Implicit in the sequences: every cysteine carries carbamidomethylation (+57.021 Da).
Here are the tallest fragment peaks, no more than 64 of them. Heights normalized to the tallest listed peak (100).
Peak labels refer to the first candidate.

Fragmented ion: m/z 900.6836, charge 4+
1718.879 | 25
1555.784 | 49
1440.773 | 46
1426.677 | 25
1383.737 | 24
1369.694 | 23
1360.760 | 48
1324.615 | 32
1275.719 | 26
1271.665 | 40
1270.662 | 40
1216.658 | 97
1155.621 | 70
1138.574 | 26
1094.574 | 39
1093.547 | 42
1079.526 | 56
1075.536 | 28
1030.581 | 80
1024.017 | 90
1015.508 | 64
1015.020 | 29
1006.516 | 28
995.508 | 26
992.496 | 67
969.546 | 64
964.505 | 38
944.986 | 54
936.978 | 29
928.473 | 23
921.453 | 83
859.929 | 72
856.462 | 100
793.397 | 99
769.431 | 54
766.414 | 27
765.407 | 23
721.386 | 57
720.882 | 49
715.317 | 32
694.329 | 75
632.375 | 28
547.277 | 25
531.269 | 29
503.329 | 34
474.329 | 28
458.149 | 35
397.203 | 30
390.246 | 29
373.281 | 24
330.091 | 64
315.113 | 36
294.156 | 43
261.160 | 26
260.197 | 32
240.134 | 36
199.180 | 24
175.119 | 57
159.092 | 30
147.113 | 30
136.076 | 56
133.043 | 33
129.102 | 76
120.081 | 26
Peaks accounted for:
y7 856.462
b6 793.397
y18^2 1024.017
b7 921.453
b5 694.329
y14^2 859.929
y9 1155.621
b8 992.496
y8 969.546
y18-NH3^2 1015.508
y1 175.119
y12^2 iso1 721.386
y19-NH3^2 1079.526
immonium Y 136.076
y6 769.431
y16^2 944.986
y12^2 720.882
y13 1555.784
y12 1440.773
b9 1093.547
y10 iso1 1271.665
y10 1270.662
a8 964.505
y4 503.329
immonium C(cam) 133.043
b11 1324.615
b6^2 397.203
immonium W 159.092
y3 390.246
b4 531.269
y18-H2O^2 1015.020
b9-H2O 1075.536
y5 632.375
y20^2 1138.574
y17^2 995.508
b9^2 547.277
y11 1383.737
a6 765.407
Candidates:
1) SRTWYVQATCATQGTGLYDGLDWLSHELSKR [0.90]
Calculated monoisotopic mass: 3598.7263 Da; Error: -5.8 ppm; From protein: ADP-ribosylation factor 5 (ARF5, P84085); Position in protein: 150-180; Observed mass: 3598.705 Da

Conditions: Sample source (organism): Homo sapiens. Sample conditions: clinical group: histologically normal; time: fetal; material: ovary; extract: basic reversed-phase peptide fractionation; method: basic reversed-phase fractionation, LTQ Orbitrap Elite; fraction: 02. Digestion protease: trypsin. Precursors were fragmented using HCD.